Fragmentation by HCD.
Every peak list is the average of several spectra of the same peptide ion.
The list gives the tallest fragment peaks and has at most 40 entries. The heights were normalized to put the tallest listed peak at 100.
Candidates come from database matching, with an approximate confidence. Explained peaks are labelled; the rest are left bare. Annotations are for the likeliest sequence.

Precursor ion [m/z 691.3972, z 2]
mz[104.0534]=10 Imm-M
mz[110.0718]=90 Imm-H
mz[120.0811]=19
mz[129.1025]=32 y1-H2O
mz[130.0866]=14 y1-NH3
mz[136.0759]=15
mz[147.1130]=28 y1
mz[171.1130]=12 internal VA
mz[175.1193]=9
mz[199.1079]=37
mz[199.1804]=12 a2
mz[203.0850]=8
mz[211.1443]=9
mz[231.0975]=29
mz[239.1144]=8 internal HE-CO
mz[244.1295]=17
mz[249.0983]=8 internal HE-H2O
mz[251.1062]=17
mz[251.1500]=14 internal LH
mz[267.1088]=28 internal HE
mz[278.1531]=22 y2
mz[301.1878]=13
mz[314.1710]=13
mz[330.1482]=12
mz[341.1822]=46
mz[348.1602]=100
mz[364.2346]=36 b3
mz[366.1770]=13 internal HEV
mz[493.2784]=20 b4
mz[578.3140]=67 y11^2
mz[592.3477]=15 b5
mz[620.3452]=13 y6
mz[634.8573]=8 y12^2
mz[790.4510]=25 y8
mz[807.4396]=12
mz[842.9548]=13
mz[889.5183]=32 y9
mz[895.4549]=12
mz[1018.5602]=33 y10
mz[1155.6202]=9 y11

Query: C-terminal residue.
That is lysine (K).

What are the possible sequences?
ILHEVVAGATLMK
Probability: 99%
Other contenders: none

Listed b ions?
b3, b4 and b5.